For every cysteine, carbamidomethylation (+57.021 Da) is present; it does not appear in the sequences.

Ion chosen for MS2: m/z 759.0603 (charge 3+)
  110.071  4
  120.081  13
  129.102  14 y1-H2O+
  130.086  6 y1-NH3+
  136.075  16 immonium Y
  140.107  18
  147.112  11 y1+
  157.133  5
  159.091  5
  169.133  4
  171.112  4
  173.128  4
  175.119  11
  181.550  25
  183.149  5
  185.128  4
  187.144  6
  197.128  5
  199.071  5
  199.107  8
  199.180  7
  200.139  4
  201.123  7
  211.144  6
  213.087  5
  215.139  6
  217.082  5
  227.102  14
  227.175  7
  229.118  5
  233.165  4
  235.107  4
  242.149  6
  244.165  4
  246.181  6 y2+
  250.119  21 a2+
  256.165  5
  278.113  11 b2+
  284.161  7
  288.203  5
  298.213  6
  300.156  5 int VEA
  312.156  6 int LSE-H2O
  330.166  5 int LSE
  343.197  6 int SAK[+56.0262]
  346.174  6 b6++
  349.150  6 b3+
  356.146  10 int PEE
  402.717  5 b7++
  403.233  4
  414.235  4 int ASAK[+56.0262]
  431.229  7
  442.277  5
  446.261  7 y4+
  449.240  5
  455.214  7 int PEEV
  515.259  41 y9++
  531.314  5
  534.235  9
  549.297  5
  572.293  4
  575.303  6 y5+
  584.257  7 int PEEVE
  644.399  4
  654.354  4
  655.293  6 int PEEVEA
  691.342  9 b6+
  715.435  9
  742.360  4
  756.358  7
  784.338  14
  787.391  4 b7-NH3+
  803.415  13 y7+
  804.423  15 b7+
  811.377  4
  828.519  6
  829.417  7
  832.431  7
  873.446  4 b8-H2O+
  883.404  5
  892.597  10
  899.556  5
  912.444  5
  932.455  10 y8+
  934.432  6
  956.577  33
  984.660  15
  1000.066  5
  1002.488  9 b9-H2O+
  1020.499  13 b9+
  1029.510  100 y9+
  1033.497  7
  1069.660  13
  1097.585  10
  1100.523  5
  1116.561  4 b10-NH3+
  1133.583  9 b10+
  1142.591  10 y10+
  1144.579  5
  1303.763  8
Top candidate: NYASAK[+56.0262]LSELLPEEVEAEVK
Certainty: 85%
Other possibilities: something else 15%
Explained intensity: 46%; Organism: Homo sapiens; Neutral mass: 2274.159 Da; Order taken from the database: N1-Y2, S4-K6, S8-E9, E14-V15, A17-E18

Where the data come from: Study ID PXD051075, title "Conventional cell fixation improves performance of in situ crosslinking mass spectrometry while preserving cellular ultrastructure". The study covers Escherichia coli and Homo sapiens. Protease: trypsin. Instrument and fragmentation method: Orbitrap Eclipse, HCD.